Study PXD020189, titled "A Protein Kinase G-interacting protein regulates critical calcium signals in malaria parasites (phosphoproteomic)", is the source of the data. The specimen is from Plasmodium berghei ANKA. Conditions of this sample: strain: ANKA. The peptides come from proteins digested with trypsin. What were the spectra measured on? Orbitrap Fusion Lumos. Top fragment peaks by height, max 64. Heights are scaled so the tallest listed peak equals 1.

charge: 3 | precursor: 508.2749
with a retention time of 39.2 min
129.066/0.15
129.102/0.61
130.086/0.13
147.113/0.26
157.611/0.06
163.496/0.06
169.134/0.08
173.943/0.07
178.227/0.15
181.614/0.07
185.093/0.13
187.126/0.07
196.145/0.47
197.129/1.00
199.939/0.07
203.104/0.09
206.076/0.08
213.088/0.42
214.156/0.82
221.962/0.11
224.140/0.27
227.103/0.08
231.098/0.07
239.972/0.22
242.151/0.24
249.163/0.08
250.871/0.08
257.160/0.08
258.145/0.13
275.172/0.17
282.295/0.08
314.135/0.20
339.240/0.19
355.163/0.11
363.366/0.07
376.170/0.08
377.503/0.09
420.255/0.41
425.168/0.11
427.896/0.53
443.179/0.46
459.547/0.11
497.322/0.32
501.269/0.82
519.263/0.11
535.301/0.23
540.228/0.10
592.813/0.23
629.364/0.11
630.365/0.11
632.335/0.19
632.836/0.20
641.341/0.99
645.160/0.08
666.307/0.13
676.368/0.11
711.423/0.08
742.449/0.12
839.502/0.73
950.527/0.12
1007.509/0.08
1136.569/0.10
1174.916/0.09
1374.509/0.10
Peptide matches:
1. QLPDTEPLKPEQK	almost certain, 99%
Molecular formula: C67H111N17O23; Monoisotopic mass: 1521.8039 Da; Precursor mass error: -0.7 ppm; Cleavages seen: 9 of 12; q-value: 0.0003; Species: Plasmodium berghei; Neutral mass: 1521.803 Da; Residues the ladder does not order: Q1-L2, T5-E6, P10-E11
Matched peaks:
* 129.102 = y1-H2O
* 130.086 = y1-NH3
* 147.113 = y1
* 185.093 = PD-CO internal
* 203.104 = TE-CO internal
* 213.088 = PD internal
* 214.156 = a2
* 224.140 = b2-H2O
* 227.103 = EP internal
* 231.098 = TE internal
* 242.151 = b2
* 257.160 = y2-H2O
* 258.145 = y2-NH3
* 275.172 = y2
* 314.135 = PDT internal
* 339.240 = PLK internal
* 355.163 = PEQ internal
* 420.255 = y7²⁺
* 427.896 = y11³⁺
* 443.179 = PDTE internal
* 501.269 = y4
* 535.301 = y9²⁺
* 540.228 = PDTEP internal
* 592.813 = y10²⁺
* 629.364 = y5
* 632.335 = y11-H2O²⁺
* 632.836 = y11-H2O²⁺ M+1
* 641.341 = y11²⁺
* 666.307 = b6-H2O
* 742.449 = y6
* 839.502 = y7
* 950.527 = y8-H2O